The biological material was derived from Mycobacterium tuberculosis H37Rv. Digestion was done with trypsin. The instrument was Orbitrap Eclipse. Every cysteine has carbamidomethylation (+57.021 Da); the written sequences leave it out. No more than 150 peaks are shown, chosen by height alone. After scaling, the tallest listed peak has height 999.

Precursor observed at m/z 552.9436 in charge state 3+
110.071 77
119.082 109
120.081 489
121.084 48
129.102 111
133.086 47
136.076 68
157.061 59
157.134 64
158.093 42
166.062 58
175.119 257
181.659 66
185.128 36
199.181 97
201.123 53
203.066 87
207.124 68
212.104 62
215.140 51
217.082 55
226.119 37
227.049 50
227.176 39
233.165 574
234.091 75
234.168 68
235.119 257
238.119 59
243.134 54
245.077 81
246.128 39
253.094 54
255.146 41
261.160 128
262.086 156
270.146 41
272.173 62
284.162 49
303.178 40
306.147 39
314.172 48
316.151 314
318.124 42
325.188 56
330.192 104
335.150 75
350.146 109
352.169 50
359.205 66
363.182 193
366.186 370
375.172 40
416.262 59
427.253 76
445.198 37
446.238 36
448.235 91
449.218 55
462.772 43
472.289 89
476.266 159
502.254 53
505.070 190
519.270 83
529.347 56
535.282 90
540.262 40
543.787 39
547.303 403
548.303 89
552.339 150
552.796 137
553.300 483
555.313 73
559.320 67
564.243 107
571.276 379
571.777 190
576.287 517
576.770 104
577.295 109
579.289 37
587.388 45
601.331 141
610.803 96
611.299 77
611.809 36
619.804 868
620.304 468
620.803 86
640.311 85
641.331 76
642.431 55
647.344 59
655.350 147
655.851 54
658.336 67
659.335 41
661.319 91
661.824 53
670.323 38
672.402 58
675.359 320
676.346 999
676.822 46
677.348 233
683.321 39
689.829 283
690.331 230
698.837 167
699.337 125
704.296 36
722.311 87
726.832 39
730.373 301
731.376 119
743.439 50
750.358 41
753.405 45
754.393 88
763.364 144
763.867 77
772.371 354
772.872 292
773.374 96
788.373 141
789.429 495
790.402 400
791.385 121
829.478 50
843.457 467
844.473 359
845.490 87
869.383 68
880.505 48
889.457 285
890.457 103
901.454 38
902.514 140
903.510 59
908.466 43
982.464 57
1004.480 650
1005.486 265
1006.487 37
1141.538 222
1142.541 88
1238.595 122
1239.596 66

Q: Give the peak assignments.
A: imm(H) (110.07) | imm(F) (120.08) | imm(F) M+1 (121.08) | AL-CO internal (157.13) | y1-NH3+ (158.09) | y1+ (175.12) | AL internal (185.13) | PH-CO internal (207.12) | a2+ (233.17) | a2+ M+1 (234.17) | PH internal (235.12) | HD internal (253.09) | b2+ (261.16) | FGT internal (306.15) | VDV internal (314.17) | y2-NH3+ (318.12) | y2+ (335.15) | PHD internal (350.15) | y3+ (448.24) | PHDV internal (449.22) | y4+ (519.27) | PHDVD internal (564.24) | y10++ (571.28) | y10++ M+1 (571.78) | y5+ (576.29) | y5+ M+1 (577.30) | y11-H2O++ (610.80) | y11-H2O++ M+1 (611.30) | y11++ (619.80) | y11++ M+1 (620.30) | y11++ M+2 (620.80) | y6-NH3+ (658.34) | y6-NH3+ M+1 (659.34) | y12-H2O++ (661.32) | y12-H2O++ M+1 (661.82) | y12++ (670.32) | y6+ (675.36) | y13-H2O++ (689.83) | y13-H2O++ M+1 (690.33) | y13++ (698.84) | y13++ M+1 (699.34) | b7-H2O+ (750.36) | y14-H2O++ (763.36) | y14-H2O++ M+1 (763.87) | y14++ (772.37) | y14++ M+1 (772.87) | y14++ M+2 (773.37) | y8+ (889.46) | y8+ M+1 (890.46) | b9+ (982.46) | y9+ (1004.48) | y9+ M+1 (1005.49) | y9+ M+2 (1006.49) | y10+ (1141.54) | y10+ M+1 (1142.54) | y11+ (1238.60) | y11+ M+1 (1239.60)

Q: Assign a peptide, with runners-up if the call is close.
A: IFGTPHDVDVGALCR (0.99)
Further peaks fit a co-eluting peptide: SDLLEAIGMR (2+, m/z 552.79): b2+ (203.07) | b3+ (316.15) | y3+ (363.18) | y4+ (476.27) | y5+ (547.30) | y6+ (676.35) | y7+ (789.43) | y8+ (902.51)